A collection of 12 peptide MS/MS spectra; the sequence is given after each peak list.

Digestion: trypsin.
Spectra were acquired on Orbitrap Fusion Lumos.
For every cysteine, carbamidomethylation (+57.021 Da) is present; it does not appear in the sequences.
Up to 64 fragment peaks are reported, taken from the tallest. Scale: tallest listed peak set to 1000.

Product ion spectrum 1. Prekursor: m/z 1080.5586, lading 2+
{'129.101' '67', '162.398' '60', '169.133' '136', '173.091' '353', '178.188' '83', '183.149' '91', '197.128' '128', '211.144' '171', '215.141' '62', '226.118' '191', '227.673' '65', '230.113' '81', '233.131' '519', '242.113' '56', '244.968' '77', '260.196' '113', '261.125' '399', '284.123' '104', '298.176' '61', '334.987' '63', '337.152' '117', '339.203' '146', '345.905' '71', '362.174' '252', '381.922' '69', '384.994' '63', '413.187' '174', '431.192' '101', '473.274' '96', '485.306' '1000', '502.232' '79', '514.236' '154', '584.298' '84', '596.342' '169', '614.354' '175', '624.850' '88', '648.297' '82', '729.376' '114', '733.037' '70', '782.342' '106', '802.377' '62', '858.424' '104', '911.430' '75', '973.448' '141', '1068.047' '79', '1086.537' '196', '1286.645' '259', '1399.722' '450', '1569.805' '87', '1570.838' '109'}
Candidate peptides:
1. M[Oxidation]ITSAAGIISLLDEDEPQLK | 99%
Elemental formula: C93H158N22O34S
Explained peaks:
| m/z | ion |
|---|---|
| 129.101 | y1-H2O |
| 197.128 | b2-CH4SO |
| 215.141 | IT internal |
| 226.118 | PQ internal |
| 230.113 | SAA internal |
| 233.131 | a2 |
| 260.196 | y2 |
| 261.125 | b2 |
| 298.176 | b3-CH4SO |
| 339.203 | PQL internal |
| 362.174 | b3 |
| 431.192 | b4-H2O |
| 485.306 | y4 |
| 502.232 | b5-H2O |
| 596.342 | y5-H2O |
| 614.354 | y5 |
| 648.297 | b7 |
| 729.376 | y6 |
| 858.424 | y7 |
| 973.448 | y8 |
| 1086.537 | y9 |
| 1286.645 | y11 |
| 1399.722 | y12 |

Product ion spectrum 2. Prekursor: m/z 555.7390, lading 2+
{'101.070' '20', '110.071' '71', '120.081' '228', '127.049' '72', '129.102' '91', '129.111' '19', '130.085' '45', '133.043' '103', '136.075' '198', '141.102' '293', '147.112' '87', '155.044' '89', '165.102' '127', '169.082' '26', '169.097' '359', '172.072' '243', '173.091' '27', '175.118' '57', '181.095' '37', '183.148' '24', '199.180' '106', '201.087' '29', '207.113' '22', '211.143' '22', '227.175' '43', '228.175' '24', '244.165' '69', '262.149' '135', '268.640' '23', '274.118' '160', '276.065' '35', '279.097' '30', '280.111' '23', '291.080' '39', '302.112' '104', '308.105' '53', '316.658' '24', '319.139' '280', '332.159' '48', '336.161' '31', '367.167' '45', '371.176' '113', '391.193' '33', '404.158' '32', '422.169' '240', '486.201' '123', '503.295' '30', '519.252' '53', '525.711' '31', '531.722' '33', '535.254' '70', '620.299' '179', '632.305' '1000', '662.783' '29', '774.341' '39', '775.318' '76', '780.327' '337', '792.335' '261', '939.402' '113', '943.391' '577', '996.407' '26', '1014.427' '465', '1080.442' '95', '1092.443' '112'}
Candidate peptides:
1. GNFCPLCDK | 99%
Elemental formula: C46H71N13O15S2
Explained peaks:
| m/z | ion |
|---|---|
| 120.081 | imm(F) |
| 129.102 | y1-H2O |
| 130.085 | y1-NH3 |
| 133.043 | imm(C(cam)) |
| 147.112 | y1 |
| 155.044 | b2-NH3 |
| 172.072 | b2 |
| 302.112 | b3-NH3 |
| 316.658 | y5++ |
| 319.139 | b3 |
| 371.176 | CPL internal |
| 404.158 | y3-H2O |
| 422.169 | y3 |
| 486.201 | PLCD internal |
| 535.254 | y4 |
| 632.305 | y5 |
| 792.335 | y6 |
| 939.402 | y7 |

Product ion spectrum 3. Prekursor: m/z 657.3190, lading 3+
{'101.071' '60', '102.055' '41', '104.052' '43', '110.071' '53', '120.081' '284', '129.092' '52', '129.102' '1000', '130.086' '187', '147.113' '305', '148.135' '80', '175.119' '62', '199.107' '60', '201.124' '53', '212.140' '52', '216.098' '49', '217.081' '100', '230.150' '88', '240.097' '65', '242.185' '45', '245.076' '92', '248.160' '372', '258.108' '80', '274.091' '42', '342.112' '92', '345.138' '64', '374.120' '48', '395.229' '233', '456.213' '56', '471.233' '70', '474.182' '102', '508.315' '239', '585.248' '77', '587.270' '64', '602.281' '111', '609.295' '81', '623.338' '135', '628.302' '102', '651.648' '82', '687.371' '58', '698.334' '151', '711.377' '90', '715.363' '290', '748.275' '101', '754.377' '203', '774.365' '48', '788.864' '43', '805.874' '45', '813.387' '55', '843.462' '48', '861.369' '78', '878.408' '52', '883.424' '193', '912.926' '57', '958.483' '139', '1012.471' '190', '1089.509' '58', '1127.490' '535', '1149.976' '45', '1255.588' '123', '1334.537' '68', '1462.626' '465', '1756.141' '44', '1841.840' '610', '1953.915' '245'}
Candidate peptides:
1. KSEQELKDEEMDLFTK | 99%
Elemental formula: C84H136N20O32S
Explained peaks:
| m/z | ion |
|---|---|
| 101.071 | imm(Q) |
| 102.055 | imm(E) |
| 104.052 | imm(M) |
| 120.081 | imm(F) |
| 129.102 | y1-H2O |
| 130.086 | y1-NH3 |
| 147.113 | y1 |
| 199.107 | b2-NH3 |
| 217.081 | SE internal |
| 230.150 | y2-H2O |
| 240.097 | EQ-H2O internal |
| 242.185 | LK internal |
| 245.076 | DE internal |
| 248.160 | y2 |
| 258.108 | EQ internal |
| 345.138 | SEQ internal |
| 374.120 | DEE internal |
| 395.229 | y3 |
| 456.213 | b4-NH3 |
| 471.233 | b8-NH3++ |
| 474.182 | SEQE internal |
| 508.315 | y4 |
| 585.248 | b5-NH3 |
| 602.281 | b5 |
| 623.338 | y5 |
| 628.302 | y10++ |
| 651.648 | parent-NH3+++ |
| 687.371 | a6 |
| 698.334 | b6-NH3 |
| 715.363 | b6 |
| 754.377 | y6 |
| 813.387 | y13++ |
| 843.462 | b7 |
| 883.424 | y7 |
| 912.926 | y15-NH3++ |
| 958.483 | b8 |
| 1012.471 | y8 |
| 1127.490 | y9 |
| 1255.588 | y10 |
| 1462.626 | b12 |
| 1841.840 | y15 |

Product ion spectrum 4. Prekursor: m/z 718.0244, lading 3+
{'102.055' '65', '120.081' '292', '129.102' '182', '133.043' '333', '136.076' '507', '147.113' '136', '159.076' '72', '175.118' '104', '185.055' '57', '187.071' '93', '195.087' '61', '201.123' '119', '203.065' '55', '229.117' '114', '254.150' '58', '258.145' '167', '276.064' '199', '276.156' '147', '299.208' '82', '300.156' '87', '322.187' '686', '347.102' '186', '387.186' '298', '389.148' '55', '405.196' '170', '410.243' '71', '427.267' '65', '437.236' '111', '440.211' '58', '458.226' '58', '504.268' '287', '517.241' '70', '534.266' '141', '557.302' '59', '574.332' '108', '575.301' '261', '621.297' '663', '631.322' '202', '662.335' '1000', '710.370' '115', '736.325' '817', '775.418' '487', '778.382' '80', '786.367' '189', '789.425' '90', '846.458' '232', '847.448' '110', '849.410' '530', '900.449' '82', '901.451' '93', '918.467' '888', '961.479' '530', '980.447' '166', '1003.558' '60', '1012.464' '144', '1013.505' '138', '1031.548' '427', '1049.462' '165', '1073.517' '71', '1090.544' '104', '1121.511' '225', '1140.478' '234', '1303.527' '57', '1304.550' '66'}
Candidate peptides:
1. KAVQFGTGELCDAISAVEEK | 99%
Elemental formula: C92H150N24O33S
Explained peaks:
| m/z | ion |
|---|---|
| 102.055 | imm(E) |
| 120.081 | imm(F) |
| 129.102 | y1-H2O |
| 133.043 | imm(C(cam)) |
| 147.113 | y1 |
| 159.076 | GT internal |
| 187.071 | GE internal |
| 201.123 | IS internal |
| 229.117 | VE internal |
| 258.145 | y2-H2O |
| 276.064 | CD internal |
| 276.156 | y2 |
| 299.208 | b3 |
| 300.156 | GEL internal |
| 347.102 | CDA internal |
| 387.186 | y3-H2O |
| 389.148 | LCD internal |
| 405.196 | y3 |
| 410.243 | b4-NH3 |
| 427.267 | b4 |
| 504.268 | y4 |
| 557.302 | b5-NH3 |
| 574.332 | b5 |
| 575.301 | y5 |
| 662.335 | y6 |
| 775.418 | y7 |
| 789.425 | b8 |
| 846.458 | y8 |
| 900.449 | b9-H2O |
| 901.451 | b9-NH3 |
| 918.467 | b9 |
| 961.479 | y9 |
| 1003.558 | a10 |
| 1031.548 | b10 |
| 1121.511 | y10 |
Probable second peptide in the scan: GHPPLEFSDCYLDSPDFR/3 at m/z 717.99, with y1 175.118, b2 195.087, y2 322.187, y4 534.266, y5 621.297, b6 631.322, y6 736.325, b7 778.382, y7 849.410, b9 980.447, b10 1140.478

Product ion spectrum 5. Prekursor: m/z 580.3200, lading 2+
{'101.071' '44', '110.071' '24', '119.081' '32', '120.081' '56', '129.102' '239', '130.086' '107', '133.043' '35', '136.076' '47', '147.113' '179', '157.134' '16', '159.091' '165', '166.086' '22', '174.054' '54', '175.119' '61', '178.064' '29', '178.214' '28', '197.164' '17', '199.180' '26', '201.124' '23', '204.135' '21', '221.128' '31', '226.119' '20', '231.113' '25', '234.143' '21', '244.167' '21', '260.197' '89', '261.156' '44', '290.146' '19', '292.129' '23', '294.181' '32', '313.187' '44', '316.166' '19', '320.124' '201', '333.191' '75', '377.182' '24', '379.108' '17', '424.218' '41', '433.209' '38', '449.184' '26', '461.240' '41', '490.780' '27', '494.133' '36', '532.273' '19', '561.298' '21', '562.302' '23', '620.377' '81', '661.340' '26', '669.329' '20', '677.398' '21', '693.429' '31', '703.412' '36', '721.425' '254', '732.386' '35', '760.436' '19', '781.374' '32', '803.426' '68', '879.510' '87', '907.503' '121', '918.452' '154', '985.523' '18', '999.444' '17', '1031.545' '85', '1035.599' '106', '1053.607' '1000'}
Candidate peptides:
1. KLDASILEDR | 90%
Elemental formula: C49H86N14O18
Explained peaks:
| m/z | ion |
|---|---|
| 175.119 | y1 |
| 290.146 | y2 |
| 532.273 | y4 |
| 732.386 | y6 |
| 803.426 | y7 |
| 918.452 | y8 |
| 985.523 | b9 |
| 1031.545 | y9 |

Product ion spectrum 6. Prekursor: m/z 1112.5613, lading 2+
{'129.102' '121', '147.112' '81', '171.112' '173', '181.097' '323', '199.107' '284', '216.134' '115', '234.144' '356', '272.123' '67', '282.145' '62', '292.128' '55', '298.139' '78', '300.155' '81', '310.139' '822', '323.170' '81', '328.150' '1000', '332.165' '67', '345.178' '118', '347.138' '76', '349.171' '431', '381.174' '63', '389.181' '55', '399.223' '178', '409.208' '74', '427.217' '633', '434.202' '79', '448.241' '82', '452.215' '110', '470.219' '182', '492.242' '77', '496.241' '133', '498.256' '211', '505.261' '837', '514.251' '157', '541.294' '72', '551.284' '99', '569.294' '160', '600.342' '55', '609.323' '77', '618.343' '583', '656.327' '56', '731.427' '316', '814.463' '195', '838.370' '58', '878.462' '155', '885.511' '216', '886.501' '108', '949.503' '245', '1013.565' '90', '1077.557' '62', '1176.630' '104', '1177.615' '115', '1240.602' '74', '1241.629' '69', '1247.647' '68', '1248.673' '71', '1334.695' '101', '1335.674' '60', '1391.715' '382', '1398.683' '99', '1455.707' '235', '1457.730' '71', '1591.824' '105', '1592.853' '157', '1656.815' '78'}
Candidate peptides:
1. AAPTEVSLGSAYQAM[Oxidation]ILGVDSK | 99%
Elemental formula: C96H158N24O34S
Explained peaks:
| m/z | ion |
|---|---|
| 129.102 | y1-H2O |
| 147.112 | y1 |
| 216.134 | y2-H2O |
| 234.144 | y2 |
| 272.123 | GVD internal |
| 310.139 | PTE-H2O internal |
| 323.170 | b4-H2O |
| 328.150 | PTE internal |
| 332.165 | AM[Oxidation]I internal |
| 345.178 | SLGS internal |
| 347.138 | QAM[Oxidation] internal |
| 349.171 | y3 |
| 427.217 | PTEV internal |
| 434.202 | AYQA internal |
| 448.241 | y4 |
| 452.215 | b5-H2O |
| 470.219 | b5 |
| 505.261 | y5 |
| 514.251 | PTEVS internal |
| 541.294 | a6 |
| 551.284 | b6-H2O |
| 569.294 | b6 |
| 600.342 | y6-H2O |
| 618.343 | y6 |
| 656.327 | b7 |
| 731.427 | y7 |
| 814.463 | y8-CH4SO |
| 878.462 | y8 |
| 949.503 | y9 |
| 1013.565 | y10-CH4SO |
| 1077.557 | y10 |
| 1176.630 | y11-CH4SO |
| 1334.695 | y13-CH4SO |
| 1391.715 | y14-CH4SO |
| 1398.683 | y13 |
| 1455.707 | y14 |
| 1591.824 | y16-CH4SO |

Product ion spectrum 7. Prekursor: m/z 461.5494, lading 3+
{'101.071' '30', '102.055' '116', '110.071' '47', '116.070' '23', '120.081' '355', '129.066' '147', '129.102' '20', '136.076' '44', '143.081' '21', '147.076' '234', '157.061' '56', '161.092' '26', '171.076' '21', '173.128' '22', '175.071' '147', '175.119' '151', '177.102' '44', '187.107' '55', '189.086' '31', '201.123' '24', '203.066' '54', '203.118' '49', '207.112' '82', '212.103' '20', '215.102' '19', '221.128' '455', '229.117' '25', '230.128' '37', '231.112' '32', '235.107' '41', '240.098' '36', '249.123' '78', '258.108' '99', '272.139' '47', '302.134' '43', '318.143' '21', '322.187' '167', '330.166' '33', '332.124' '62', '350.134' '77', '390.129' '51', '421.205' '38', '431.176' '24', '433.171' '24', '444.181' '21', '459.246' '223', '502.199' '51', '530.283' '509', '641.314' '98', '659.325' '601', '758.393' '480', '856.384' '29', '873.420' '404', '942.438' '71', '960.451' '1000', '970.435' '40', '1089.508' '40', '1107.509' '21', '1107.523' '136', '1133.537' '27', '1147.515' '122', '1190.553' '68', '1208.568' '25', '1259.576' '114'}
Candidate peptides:
1. SSTFSDVEAHFR | 99%
Elemental formula: C60H87N17O21
Explained peaks:
| m/z | ion |
|---|---|
| 102.055 | imm(E) |
| 110.071 | imm(H) |
| 120.081 | imm(F) |
| 147.076 | a2 |
| 157.061 | b2-H2O |
| 161.092 | ST-CO internal |
| 171.076 | ST-H2O internal |
| 175.071 | b2 |
| 175.119 | y1 |
| 187.107 | DV-CO internal |
| 189.086 | ST internal |
| 201.123 | VE-CO internal |
| 203.066 | SD internal |
| 207.112 | FS-CO internal |
| 215.102 | DV internal |
| 221.128 | TF-CO internal |
| 229.117 | VE internal |
| 230.128 | y3++ |
| 231.112 | TF-H2O internal |
| 235.107 | FS internal |
| 249.123 | TF internal |
| 258.108 | b3-H2O |
| 302.134 | SDV internal |
| 322.187 | y2 |
| 330.166 | y5++ |
| 332.124 | FSD-H2O internal |
| 350.134 | FSD internal |
| 431.176 | SDVE internal |
| 459.246 | y3 |
| 530.283 | y4 |
| 641.314 | y5-H2O |
| 659.325 | y5 |
| 758.393 | y6 |
| 873.420 | y7 |
| 942.438 | y8-H2O |
| 960.451 | y8 |
| 1089.508 | y9-H2O |
| 1107.523 | y9 |
| 1190.553 | y10-H2O |
| 1208.568 | y10 |

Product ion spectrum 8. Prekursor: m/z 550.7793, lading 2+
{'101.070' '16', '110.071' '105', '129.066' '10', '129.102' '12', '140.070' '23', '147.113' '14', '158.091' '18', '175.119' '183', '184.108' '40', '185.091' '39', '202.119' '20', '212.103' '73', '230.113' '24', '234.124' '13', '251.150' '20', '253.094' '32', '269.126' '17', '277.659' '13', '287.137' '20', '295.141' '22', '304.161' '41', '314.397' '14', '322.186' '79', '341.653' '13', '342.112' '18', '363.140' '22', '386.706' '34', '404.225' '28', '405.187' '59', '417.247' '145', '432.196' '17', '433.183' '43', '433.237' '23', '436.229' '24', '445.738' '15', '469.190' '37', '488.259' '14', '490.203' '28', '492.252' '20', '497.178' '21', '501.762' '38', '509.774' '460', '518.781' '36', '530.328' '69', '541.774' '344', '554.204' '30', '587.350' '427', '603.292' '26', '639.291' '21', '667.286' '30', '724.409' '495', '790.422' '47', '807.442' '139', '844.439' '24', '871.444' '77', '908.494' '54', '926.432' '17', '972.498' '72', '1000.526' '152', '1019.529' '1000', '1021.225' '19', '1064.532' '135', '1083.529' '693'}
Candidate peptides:
1. QTM[Oxidation]HGILER | 99%
Elemental formula: C45H77N15O15S
Explained peaks:
| m/z | ion |
|---|---|
| 101.070 | a1 |
| 110.071 | imm(H) |
| 158.091 | y1-NH3 |
| 175.119 | y1 |
| 202.119 | a2 |
| 212.103 | b2-H2O |
| 230.113 | b2 |
| 287.137 | y2-NH3 |
| 304.161 | y2 |
| 404.225 | y7-CH4SO++ |
| 417.247 | y3 |
| 436.229 | y7++ |
| 497.178 | b4-NH3 |
| 518.781 | parent-CH4SO++ |
| 530.328 | y4 |
| 541.774 | parent-H2O++ |
| 554.204 | b5-NH3 |
| 587.350 | y5 |
| 667.286 | b6-NH3 |
| 724.409 | y6 |
| 807.442 | y7-CH4SO |
| 871.444 | y7 |
| 908.494 | y8-CH4SO |
| 926.432 | b8 |
| 972.498 | y8 |

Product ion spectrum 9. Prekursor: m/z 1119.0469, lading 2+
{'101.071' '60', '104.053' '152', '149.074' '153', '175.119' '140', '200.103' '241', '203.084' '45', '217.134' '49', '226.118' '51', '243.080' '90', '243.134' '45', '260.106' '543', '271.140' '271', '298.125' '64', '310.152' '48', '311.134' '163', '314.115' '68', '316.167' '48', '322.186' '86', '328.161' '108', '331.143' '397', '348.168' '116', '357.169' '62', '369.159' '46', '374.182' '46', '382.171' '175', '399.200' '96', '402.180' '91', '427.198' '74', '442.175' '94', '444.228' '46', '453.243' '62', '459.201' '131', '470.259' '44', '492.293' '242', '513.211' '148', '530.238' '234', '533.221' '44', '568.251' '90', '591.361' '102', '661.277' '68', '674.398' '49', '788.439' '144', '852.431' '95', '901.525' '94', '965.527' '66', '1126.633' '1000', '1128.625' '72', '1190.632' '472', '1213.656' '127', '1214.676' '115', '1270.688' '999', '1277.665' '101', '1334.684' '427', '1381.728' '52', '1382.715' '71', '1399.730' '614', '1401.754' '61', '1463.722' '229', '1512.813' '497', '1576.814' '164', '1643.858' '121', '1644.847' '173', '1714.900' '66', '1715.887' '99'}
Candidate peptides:
1. MQAQAMLEGSPQLNM[Oxidation]VGLFR | 99%
Elemental formula: C95H157N27O29S3
Explained peaks:
| m/z | ion |
|---|---|
| 101.071 | imm(Q) |
| 104.053 | imm(M) |
| 175.119 | y1 |
| 243.080 | b2-NH3 |
| 260.106 | b2 |
| 271.140 | AQA internal |
| 314.115 | b3-NH3 |
| 316.167 | AML internal |
| 322.186 | y2 |
| 328.161 | QAQ internal |
| 331.143 | b3 |
| 399.200 | QAQA internal |
| 402.180 | AQAM internal |
| 442.175 | b4-NH3 |
| 444.228 | QAML internal |
| 453.243 | PQLN internal |
| 459.201 | b4 |
| 492.293 | y4 |
| 513.211 | b5-NH3 |
| 530.238 | b5 |
| 591.361 | y5 |
| 661.277 | b6 |
| 674.398 | y6-CH4SO |
| 788.439 | y7-CH4SO |
| 852.431 | y7 |
| 901.525 | y8-CH4SO |
| 965.527 | y8 |
| 1126.633 | y10-CH4SO |
| 1190.632 | y10 |
| 1270.688 | y12-CH4SO |
| 1277.665 | y11 |
| 1334.684 | y12 |
| 1399.730 | y13-CH4SO |
| 1463.722 | y13 |
| 1512.813 | y14-CH4SO |
| 1576.814 | y14 |
| 1643.858 | y15-CH4SO |
| 1714.900 | y16-CH4SO |

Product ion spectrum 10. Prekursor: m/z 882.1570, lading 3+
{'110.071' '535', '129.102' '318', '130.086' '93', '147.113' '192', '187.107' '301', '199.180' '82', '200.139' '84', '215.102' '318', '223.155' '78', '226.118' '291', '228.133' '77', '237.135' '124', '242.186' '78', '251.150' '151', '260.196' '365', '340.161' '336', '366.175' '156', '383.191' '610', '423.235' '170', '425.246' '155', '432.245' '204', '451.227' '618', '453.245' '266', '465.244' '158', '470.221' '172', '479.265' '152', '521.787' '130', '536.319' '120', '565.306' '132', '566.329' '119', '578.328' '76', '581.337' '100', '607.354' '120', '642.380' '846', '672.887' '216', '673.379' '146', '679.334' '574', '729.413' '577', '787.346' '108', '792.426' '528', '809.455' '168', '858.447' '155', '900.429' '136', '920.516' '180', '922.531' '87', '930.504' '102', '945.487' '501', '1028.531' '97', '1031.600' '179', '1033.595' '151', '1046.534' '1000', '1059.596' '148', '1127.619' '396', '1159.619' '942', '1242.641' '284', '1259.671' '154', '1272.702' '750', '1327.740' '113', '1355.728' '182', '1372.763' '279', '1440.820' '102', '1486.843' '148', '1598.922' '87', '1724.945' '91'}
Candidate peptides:
1. DVVHLDLKPQNILLTSESPLGDIK | 99%
Elemental formula: C118H198N30O38
Explained peaks:
| m/z | ion |
|---|---|
| 110.071 | imm(H) |
| 129.102 | y1-H2O |
| 130.086 | y1-NH3 |
| 147.113 | y1 |
| 187.107 | a2 |
| 200.139 | NI-CO internal |
| 215.102 | b2 |
| 223.155 | HL-CO internal |
| 226.118 | b4++ |
| 228.133 | NI internal |
| 237.135 | VH internal |
| 242.186 | y2-H2O |
| 251.150 | HL internal |
| 260.196 | y2 |
| 340.161 | PQN internal |
| 366.175 | HLD internal |
| 383.191 | PLGD internal |
| 423.235 | a4 |
| 432.245 | y4 |
| 451.227 | b4 |
| 453.245 | PQNI internal |
| 465.244 | VHLD internal |
| 566.329 | PQNIL internal |
| 642.380 | y6 |
| 679.334 | b6 |
| 729.413 | y7 |
| 792.426 | b7 |
| 858.447 | y8 |
| 920.516 | b8 |
| 945.487 | y9 |
| 1028.531 | y10-H2O |
| 1046.534 | y10 |
| 1127.619 | b10-H2O |
| 1159.619 | y11 |
| 1242.641 | b11-NH3 |
| 1259.671 | b11 |
| 1272.702 | y12 |
| 1355.728 | b12-NH3 |
| 1372.763 | b12 |
| 1598.922 | b14 |
| 1724.945 | y16 |

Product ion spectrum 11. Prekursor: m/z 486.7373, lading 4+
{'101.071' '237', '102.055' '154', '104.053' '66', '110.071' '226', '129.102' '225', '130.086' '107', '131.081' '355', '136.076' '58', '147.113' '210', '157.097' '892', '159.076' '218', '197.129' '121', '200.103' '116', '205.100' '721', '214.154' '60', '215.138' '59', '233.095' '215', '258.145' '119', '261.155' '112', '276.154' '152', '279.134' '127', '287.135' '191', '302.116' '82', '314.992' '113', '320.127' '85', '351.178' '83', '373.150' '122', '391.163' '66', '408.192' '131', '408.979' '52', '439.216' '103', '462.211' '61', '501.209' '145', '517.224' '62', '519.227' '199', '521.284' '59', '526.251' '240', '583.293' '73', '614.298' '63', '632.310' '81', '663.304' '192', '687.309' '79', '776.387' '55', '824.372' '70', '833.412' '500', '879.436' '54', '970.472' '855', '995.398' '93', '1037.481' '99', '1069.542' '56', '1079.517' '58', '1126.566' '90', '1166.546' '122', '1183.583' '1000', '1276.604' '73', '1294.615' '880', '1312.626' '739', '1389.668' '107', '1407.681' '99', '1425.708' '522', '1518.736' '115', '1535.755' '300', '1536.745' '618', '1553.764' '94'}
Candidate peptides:
1. TMSAQIEGGVHGLHSYEK | 99%
Elemental formula: C83H130N24O28S
Explained peaks:
| m/z | ion |
|---|---|
| 101.071 | imm(Q) |
| 102.055 | imm(E) |
| 104.053 | imm(M) |
| 110.071 | imm(H) |
| 129.102 | y1-H2O |
| 130.086 | y1-NH3 |
| 131.081 | SA-CO internal |
| 136.076 | imm(Y) |
| 147.113 | y1 |
| 157.097 | GV internal |
| 159.076 | SA internal |
| 200.103 | AQ internal |
| 205.100 | a2 |
| 233.095 | b2 |
| 258.145 | y2-H2O |
| 276.154 | y2 |
| 287.135 | SAQ internal |
| 302.116 | b3-H2O |
| 320.127 | b3 |
| 351.178 | GGVH internal |
| 373.150 | b4-H2O |
| 391.163 | b4 |
| 439.216 | y3 |
| 501.209 | b5-H2O |
| 519.227 | b5 |
| 526.251 | y4 |
| 583.293 | y11-H2O++ |
| 614.298 | b6-H2O |
| 632.310 | b6 |
| 663.304 | y5 |
| 776.387 | y6 |
| 833.412 | y7 |
| 970.472 | y8 |
| 1069.542 | y9 |
| 1126.566 | y10 |
| 1166.546 | y11-NH3 |
| 1183.583 | y11 |
| 1294.615 | y12-H2O |
| 1312.626 | y12 |
| 1425.708 | y13 |
| 1535.755 | y14-H2O |
| 1536.745 | y14-NH3 |
| 1553.764 | y14 |

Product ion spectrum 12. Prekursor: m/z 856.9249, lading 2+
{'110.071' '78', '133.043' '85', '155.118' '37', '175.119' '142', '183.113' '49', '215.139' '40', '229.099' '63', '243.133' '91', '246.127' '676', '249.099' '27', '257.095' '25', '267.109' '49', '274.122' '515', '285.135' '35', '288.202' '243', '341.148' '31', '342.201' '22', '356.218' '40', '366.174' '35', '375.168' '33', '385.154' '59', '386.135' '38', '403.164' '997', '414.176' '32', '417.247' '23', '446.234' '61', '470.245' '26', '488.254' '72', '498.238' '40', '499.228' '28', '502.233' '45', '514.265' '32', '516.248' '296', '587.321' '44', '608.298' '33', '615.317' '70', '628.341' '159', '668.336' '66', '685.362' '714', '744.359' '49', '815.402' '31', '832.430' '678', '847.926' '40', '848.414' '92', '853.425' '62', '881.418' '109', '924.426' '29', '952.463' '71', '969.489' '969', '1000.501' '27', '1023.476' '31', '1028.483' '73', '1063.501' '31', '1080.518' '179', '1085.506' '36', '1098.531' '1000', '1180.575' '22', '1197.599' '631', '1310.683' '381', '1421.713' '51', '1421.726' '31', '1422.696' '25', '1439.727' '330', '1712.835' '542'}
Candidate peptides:
1. CLELVEHFGPNELR | 99%
Elemental formula: C75H117N21O23S
Explained peaks:
| m/z | ion |
|---|---|
| 110.071 | imm(H) |
| 133.043 | a1 |
| 175.119 | y1 |
| 215.139 | LE-CO internal |
| 243.133 | LE internal |
| 246.127 | a2 |
| 249.099 | EH-H2O internal |
| 267.109 | EH internal |
| 274.122 | b2 |
| 285.135 | HF internal |
| 288.202 | y2 |
| 342.201 | ELV internal |
| 356.218 | LEL internal |
| 366.174 | VEH internal |
| 375.168 | a3 |
| 385.154 | b3-H2O |
| 403.164 | b3 |
| 414.176 | EHF internal |
| 417.247 | y3 |
| 488.254 | a4 |
| 498.238 | b4-H2O |
| 514.265 | y4-NH3 |
| 516.248 | b4 |
| 587.321 | a5 |
| 615.317 | b5 |
| 628.341 | y5 |
| 668.336 | y6-NH3 |
| 685.362 | y6 |
| 744.359 | b6 |
| 815.402 | y7-NH3 |
| 832.430 | y7 |
| 847.926 | parent-H2O++ |
| 848.414 | parent-NH3++ |
| 853.425 | a7 |
| 881.418 | b7 |
| 952.463 | y8-NH3 |
| 969.489 | y8 |
| 1028.483 | b8 |
| 1080.518 | y9-H2O |
| 1085.506 | b9 |
| 1098.531 | y9 |
| 1180.575 | y10-NH3 |
| 1197.599 | y10 |
| 1310.683 | y11 |
| 1421.713 | y12-H2O |
| 1422.696 | y12-NH3 |
| 1439.727 | y12 |
| 1712.835 | parent |